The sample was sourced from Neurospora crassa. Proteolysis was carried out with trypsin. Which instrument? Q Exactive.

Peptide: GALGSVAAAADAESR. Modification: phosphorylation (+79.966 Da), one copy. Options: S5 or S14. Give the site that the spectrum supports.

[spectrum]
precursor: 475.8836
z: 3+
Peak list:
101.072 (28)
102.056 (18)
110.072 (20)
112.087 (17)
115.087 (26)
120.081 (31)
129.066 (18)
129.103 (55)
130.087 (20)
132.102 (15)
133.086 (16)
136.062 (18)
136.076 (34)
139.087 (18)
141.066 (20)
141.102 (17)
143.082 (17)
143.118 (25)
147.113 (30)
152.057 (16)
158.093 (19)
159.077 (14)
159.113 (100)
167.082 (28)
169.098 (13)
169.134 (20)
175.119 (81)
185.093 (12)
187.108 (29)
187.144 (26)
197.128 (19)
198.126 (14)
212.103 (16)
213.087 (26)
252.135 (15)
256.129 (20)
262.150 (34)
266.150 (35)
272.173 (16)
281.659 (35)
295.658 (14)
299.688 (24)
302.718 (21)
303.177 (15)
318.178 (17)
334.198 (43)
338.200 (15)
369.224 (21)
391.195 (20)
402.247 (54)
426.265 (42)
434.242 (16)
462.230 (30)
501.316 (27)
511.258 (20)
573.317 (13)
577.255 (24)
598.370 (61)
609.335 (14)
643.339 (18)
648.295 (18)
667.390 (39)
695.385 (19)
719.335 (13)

Take y2 at 262.150, y4 at 462.230 and y5 at 577.255: this evidence fits S5 and not S14. It is on S5, making the peptide GALGS(ph)VAAAADAESR.

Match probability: 0.99
Ion assignments: a2 (101.07) | Imm-E (102.06) | Imm-R-NH3 (112.09) | b2 (129.07) | y1-NH3 (158.09) | y1 (175.12) | y2 (262.15) | y3 (391.20) | y4 (462.23) | y5 (577.26) | b8-H3PO4 (609.34) | y6 (648.30) | y7 (719.34)